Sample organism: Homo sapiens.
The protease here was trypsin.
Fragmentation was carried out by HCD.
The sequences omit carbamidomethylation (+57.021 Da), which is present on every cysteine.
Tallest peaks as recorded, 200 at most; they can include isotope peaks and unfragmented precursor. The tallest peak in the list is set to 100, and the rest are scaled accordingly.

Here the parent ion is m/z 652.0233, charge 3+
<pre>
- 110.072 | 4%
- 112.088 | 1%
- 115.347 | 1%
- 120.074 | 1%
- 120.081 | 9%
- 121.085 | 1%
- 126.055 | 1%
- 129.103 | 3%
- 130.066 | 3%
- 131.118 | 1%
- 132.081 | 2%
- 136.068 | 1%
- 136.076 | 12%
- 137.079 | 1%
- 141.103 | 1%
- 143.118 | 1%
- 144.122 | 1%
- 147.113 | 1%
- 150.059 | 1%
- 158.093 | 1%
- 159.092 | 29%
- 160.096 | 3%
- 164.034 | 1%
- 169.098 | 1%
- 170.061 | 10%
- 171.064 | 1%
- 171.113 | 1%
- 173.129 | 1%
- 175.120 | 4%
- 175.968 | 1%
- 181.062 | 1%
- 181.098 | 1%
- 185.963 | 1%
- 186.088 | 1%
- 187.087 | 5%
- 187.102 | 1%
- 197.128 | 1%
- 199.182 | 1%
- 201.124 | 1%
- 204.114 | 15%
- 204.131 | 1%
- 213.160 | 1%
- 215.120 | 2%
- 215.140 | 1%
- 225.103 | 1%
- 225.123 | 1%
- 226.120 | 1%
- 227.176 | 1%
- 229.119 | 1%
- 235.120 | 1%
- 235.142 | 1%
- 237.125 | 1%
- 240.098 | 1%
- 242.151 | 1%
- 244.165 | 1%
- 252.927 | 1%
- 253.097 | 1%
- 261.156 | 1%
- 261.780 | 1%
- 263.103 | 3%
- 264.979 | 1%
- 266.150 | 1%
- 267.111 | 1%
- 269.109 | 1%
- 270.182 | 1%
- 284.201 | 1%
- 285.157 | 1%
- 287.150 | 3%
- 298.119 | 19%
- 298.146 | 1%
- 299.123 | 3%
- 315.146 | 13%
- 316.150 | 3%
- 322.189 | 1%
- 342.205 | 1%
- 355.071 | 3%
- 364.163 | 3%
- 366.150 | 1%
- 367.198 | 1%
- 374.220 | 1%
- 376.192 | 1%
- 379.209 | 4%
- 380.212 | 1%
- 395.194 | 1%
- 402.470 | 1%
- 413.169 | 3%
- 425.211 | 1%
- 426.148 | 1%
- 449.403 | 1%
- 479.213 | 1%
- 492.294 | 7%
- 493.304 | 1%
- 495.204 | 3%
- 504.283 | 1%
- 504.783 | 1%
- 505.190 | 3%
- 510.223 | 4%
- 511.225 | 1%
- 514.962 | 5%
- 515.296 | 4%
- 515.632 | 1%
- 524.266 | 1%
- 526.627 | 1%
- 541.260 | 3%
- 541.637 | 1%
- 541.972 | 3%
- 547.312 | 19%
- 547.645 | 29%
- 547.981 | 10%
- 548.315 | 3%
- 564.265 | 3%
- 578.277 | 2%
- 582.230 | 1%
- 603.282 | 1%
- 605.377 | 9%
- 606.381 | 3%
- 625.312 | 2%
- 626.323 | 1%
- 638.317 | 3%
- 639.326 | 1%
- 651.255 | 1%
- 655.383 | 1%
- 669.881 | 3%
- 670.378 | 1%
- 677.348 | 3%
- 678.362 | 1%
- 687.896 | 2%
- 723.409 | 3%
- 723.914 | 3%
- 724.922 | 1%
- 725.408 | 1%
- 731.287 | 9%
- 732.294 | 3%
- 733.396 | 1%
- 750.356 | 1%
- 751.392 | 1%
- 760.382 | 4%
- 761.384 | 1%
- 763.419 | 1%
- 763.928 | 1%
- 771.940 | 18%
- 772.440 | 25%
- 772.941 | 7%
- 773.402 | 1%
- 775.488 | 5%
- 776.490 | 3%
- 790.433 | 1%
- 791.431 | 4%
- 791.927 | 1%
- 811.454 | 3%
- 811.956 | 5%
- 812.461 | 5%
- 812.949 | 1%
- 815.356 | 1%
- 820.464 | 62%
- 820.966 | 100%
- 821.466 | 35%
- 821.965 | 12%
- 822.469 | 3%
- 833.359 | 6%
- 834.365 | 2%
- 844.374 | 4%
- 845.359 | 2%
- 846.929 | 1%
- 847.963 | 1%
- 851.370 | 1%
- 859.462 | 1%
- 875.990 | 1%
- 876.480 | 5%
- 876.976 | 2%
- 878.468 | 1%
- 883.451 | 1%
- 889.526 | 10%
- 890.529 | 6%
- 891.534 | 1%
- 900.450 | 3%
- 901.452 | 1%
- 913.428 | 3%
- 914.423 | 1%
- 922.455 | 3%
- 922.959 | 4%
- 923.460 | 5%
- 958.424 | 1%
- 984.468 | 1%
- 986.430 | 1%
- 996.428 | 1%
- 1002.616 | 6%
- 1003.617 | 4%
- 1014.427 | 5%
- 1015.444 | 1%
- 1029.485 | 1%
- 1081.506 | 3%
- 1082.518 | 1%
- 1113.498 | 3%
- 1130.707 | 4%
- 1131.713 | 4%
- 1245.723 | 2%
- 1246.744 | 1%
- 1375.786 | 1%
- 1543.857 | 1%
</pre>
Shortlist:
#1 WQPPAEDKINGILLGFR (99%)
Formula: C91H140N24O24 | Calculated mass: 1953.0472 Da | Mass error: +0.4 ppm | Share of listed intensity explained: 68% | Bond coverage: 14 of 16 | Precursor neutral mass: 1953.048 Da | Residues the ladder does not order: W1-Q2, G11-I12
Annotated peaks: 112.088 immonium R-NH3; 120.081 immonium F; 121.085 immonium F isotope; 158.093 y1-NH3; 159.092 immonium W; 160.096 immonium W isotope; 175.120 y1; 266.150 int(PPA); 285.157 int(ING); 287.150 a2; 298.119 b2-NH3; 299.123 b2-NH3 isotope; 315.146 b2; 316.150 b2 isotope; 322.189 y2; 379.209 y3; 380.212 y3 isotope; 395.194 int(PPAE); 413.169 int(PAED); 492.294 y4; 510.223 int(PPAED); 511.225 int(PPAED) isotope; 514.962 y14+++; 515.296 y14+++ isotope; 515.632 y14+++ 2nd isotope; 524.266 b9-H2O++; 541.260 int(PAEDK); 547.312 y15+++; 547.645 y15+++ isotope; 547.981 y15+++ 2nd isotope; 548.315 y15+++ 3rd isotope; 605.377 y5; 606.381 y5 isotope; 638.317 int(PPAEDK); 639.326 int(PPAEDK) isotope; 687.896 y12++; 723.409 y13++; 723.914 y13++ isotope; 763.419 y14-NH3++; 771.940 y14++; 772.440 y14++ isotope; 772.941 y14++ 2nd isotope; 775.488 y7; 776.490 y7 isotope; 811.454 y15-H2O++; 811.956 y15-NH3++; 812.461 y15-NH3++ isotope; 820.464 y15++; 820.966 y15++ isotope; 821.466 y15++ 2nd isotope; 821.965 y15++ 3rd isotope; 875.990 y16-NH3++; 889.526 y8; 890.529 y8 isotope; 891.534 y8 2nd isotope; 1002.616 y9; 1003.617 y9 isotope; 1130.707 y10; 1131.713 y10 isotope; 1245.723 y11